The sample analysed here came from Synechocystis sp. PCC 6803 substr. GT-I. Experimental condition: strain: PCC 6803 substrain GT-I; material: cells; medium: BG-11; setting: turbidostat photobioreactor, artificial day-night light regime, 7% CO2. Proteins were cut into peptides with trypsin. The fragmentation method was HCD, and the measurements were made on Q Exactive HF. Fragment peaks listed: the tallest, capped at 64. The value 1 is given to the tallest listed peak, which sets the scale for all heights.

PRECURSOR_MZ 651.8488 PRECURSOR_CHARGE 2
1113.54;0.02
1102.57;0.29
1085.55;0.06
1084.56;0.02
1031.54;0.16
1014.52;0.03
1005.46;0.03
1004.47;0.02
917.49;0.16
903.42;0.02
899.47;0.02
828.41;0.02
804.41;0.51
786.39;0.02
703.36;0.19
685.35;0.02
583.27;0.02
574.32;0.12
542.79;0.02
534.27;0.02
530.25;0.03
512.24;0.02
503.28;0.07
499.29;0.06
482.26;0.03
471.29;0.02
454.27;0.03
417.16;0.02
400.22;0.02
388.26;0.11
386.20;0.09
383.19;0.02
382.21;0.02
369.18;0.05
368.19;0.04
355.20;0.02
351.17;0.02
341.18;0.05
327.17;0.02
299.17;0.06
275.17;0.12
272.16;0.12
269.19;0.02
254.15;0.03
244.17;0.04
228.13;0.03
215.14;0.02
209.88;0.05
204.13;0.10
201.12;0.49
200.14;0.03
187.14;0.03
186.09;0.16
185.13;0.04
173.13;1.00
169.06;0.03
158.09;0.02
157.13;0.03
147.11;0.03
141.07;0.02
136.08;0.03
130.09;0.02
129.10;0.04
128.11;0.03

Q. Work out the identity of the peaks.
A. {"147.11": "y(1)", "204.13": "y(2)", "275.17": "y(3)", "388.26": "y(4)", "503.28": "y(5)", "574.32": "y(6)", "703.36": "y(7)", "804.41": "y(8)", "917.49": "y(9)", "1031.54": "y(10)", "1102.57": "y(11)", "201.12": "b(2)", "272.16": "b(3)", "386.20": "b(4)", "499.29": "b(5)", "129.10": "y(1)-H2O", "130.09": "y(1)-NH3", "685.35": "y(7)-H2O", "786.39": "y(8)-H2O", "1014.52": "y(10)-NH3", "1084.56": "y(11)-H2O", "1085.55": "y(11)-NH3", "542.79": "y(11)-H2O(2+)", "254.15": "b(3)-H2O", "368.19": "b(4)-H2O", "369.18": "b(4)-NH3", "482.26": "b(5)-NH3", "173.13": "a(2)", "244.17": "a(3)", "471.29": "a(5)", "157.13": "int(IA-CO)", "158.09": "int(AN-CO)", "185.13": "int(IA)", "186.09": "int(AN)", "187.14": "int(LT-CO)", "200.14": "int(NL-CO)", "215.14": "int(LT)", "228.13": "int(NL)", "299.17": "int(IAN)", "400.22": "int(ANLT)", "417.16": "int(TEAD)"}

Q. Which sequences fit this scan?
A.
  SIANLTEADLAGK 99%

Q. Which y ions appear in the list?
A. y1, y2, y3, y4, y5, y6, y7, y8, y9, y10 and y11.

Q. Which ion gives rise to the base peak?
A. At m/z 173.13: a(2), corresponding to the first 2 residues (SI), charge 1+, minus CO.

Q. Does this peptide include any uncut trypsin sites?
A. No missed cleavages.

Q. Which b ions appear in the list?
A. b2, b3, b4 and b5.